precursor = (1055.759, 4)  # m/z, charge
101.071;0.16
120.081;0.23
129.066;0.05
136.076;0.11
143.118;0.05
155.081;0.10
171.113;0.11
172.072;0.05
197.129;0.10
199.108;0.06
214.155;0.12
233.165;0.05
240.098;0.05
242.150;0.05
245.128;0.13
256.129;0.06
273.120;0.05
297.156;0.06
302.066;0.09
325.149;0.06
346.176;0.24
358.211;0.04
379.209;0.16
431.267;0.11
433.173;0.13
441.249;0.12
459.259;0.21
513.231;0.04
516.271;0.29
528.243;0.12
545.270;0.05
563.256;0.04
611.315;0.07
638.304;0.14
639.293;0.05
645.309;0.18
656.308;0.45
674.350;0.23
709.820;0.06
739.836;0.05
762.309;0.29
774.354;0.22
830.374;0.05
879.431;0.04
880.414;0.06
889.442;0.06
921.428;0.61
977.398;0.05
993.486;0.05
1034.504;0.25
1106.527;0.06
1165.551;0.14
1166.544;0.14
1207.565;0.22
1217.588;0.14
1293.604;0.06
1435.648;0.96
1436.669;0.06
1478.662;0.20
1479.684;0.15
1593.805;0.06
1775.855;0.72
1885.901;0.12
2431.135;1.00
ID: TPFITNPGYDTGNGIQLPGTSGQQPSLGQQMIFEEHGFR
ID confidence: 90%
PTMs: none; Elemental formula: C186H279N51O60S; Theoretical neutral mass: 4219.0069 Da; Explained intensity: 77%; Bonds covered: 18 of 38; Measured neutral mass: 4219.007 Da; Residues the ladder does not order: T1-P2, T5-N6, P7-D10, G12-G14, I15-L17, P18-Q24, P25-L27, G28-Q29, G37-R39
Assigned peaks:
101.071;0.16 immonium Q
120.081;0.23 immonium F
129.066;0.05 n/a
136.076;0.11 immonium Y
143.118;0.05 n/a
155.081;0.10 internal PG
171.113;0.11 a2
172.072;0.05 internal GN
197.129;0.10 n/a
199.108;0.06 b2
214.155;0.12 internal IQ-CO
233.165;0.05 n/a
240.098;0.05 n/a
242.150;0.05 internal IQ
245.128;0.13 internal PF
256.129;0.06 internal PGT
273.120;0.05 internal TGN
297.156;0.06 n/a
302.066;0.09 n/a
325.149;0.06 n/a
346.176;0.24 b3
358.211;0.04 internal PFI
379.209;0.16 y3
431.267;0.11 a4
433.173;0.13 internal PGYD
441.249;0.12 b4-H2O
459.259;0.21 b4
513.231;0.04 n/a
516.271;0.29 y4
528.243;0.12 internal PGTSGQ
545.270;0.05 n/a
563.256;0.04 n/a
611.315;0.07 internal PSLGQQ
638.304;0.14 y10-H2O^2
639.293;0.05 n/a
645.309;0.18 y5
656.308;0.45 n/a
674.350;0.23 b6
709.820;0.06 n/a
739.836;0.05 y12^2
762.309;0.29 n/a
774.354;0.22 y6
830.374;0.05 n/a
879.431;0.04 y15-H2O^2
880.414;0.06 n/a
889.442;0.06 n/a
921.428;0.61 y7
977.398;0.05 n/a
993.486;0.05 n/a
1034.504;0.25 y8
1106.527;0.06 b10
1165.551;0.14 y9
1166.544;0.14 y9 isotope
1207.565;0.22 b11
1217.588;0.14 n/a
1293.604;0.06 y10
1435.648;0.96 b14
1436.669;0.06 n/a
1478.662;0.20 n/a
1479.684;0.15 n/a
1593.805;0.06 n/a
1775.855;0.72 y15
1885.901;0.12 y16-H2O
2431.135;1.00 y22

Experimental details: Digestion was done with trypsin. Measurements were performed with Q Exactive HF as the instrument.